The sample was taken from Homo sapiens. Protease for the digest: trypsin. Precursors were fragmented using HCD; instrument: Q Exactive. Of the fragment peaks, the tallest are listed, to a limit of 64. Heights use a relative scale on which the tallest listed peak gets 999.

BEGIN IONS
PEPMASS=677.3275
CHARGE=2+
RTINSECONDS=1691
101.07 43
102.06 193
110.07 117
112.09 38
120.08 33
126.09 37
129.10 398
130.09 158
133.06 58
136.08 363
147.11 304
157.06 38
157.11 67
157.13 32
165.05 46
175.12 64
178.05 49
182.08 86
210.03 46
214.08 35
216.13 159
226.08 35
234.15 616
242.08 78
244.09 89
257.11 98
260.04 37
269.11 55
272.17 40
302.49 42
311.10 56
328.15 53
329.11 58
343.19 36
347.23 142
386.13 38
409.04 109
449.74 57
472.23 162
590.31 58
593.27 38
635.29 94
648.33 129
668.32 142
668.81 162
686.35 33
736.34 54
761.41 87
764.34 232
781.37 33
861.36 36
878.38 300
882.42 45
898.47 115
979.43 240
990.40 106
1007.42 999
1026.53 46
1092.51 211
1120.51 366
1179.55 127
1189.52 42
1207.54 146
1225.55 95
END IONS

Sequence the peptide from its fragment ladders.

Precursor at m/z 677.3275 and 2+, hence neutral mass 1352.640 Da.

y series, read from the C-terminus, beginning at water plus a proton (19.018):
y1 147.11: +128.09 = K
y2 234.15: +87.04 = S
y3 347.23: +113.08 = L/I
y5 590.31: +243.08 = possibly D + Q, or E + N (order not shown)
y7 882.42: +292.11 = possibly E + Y (order not shown)
Last y ion to MH+: 471.23 = a gap of unknown composition

The b ions, taken from the N-terminus, build up from a proton (1.007):
b2 343.19: +342.18 = possibly R + W (order not shown)
b3 472.23: +129.04 = E
b4 635.29: +163.06 = Y
b5 764.34: +129.05 = E
b6 878.38: +114.04 = N
b7 1007.42: +129.04 = E
b8 1120.51: +113.09 = L/I
b9 1207.54: +87.03 = S
The gap from the last b ion to the whole peptide (MH+, less water) is 128.10, which corresponds to K

Together the steps give [gap 342.18]EYENELSK, with each open stretch written as its mass. Any L could be I.

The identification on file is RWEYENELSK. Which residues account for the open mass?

Gap 342.18 -> RW (342.180)
The whole peptide comes to 1352.636 Da, against 1352.640 measured.

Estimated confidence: 99%
Peak annotations: [(147.11, "y1"), (234.15, "y2"), (347.23, "y3"), (590.31, "y5"), (882.42, "y7"), (343.19, "b2"), (472.23, "b3"), (635.29, "b4"), (764.34, "b5"), (878.38, "b6"), (1007.42, "b7"), (1120.51, "b8"), (1207.54, "b9"), (129.10, "y1-H2O"), (130.09, "y1-NH3"), (216.13, "y2-H2O"), (861.36, "b6-NH3"), (990.40, "b7-NH3"), (1189.52, "b9-H2O"), (736.34, "a5"), (979.43, "a7"), (1092.51, "a8"), (1179.55, "a9"), (668.32, "parent-H2O 2+"), (668.81, "parent-NH3 2+"), (226.08, "internal-EN-H2O"), (244.09, "internal-EN"), (102.06, "immonium E"), (112.09, "immonium R-NH3"), (136.08, "immonium Y")]